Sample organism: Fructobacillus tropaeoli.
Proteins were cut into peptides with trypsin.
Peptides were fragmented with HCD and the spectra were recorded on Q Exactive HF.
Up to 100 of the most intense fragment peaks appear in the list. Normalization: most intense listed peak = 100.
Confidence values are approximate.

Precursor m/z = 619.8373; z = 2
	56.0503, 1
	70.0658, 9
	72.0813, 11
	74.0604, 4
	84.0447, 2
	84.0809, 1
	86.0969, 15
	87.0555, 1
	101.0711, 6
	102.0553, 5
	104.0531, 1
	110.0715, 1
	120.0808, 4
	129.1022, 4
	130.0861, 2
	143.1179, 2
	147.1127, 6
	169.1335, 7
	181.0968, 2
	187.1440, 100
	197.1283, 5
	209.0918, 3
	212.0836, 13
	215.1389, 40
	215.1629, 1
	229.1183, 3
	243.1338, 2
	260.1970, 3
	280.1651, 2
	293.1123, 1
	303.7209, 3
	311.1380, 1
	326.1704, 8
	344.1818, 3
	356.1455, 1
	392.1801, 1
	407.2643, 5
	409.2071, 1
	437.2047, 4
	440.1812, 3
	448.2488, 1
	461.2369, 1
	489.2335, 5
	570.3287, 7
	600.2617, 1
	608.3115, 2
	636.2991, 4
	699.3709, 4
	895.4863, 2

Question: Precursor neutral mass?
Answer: Neutral mass = 2 × (m/z − 1.00728) = 1237.660 Da.

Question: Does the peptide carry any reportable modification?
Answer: No modifications to list.

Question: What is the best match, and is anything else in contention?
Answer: TLEPVEYFIK
Reliability: 99%

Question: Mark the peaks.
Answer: 70.0658 imm. P; 72.0813 imm. V; 74.0604 a1; 84.0447 imm. E-18; 84.0809 imm. K-17; 86.0969 imm. L/I; 102.0553 imm. E; 120.0808 imm. F; 129.1022 y1-18; 130.0861 y1-17; 147.1127 y1; 187.1440 a2; 197.1283 b2-18; 215.1389 b2; 229.1183 internal-VE; 243.1338 internal-LE; 260.1970 y2; 293.1123 internal-EY; 311.1380 internal-YF; 326.1704 b3-18; 344.1818 b3; 392.1801 internal-VEY; 407.2643 y3; 440.1812 internal-EYF; 448.2488 y7^2; 489.2335 internal-PVEY; 570.3287 y4; 636.2991 internal-PVEYF; 699.3709 y5; 895.4863 y7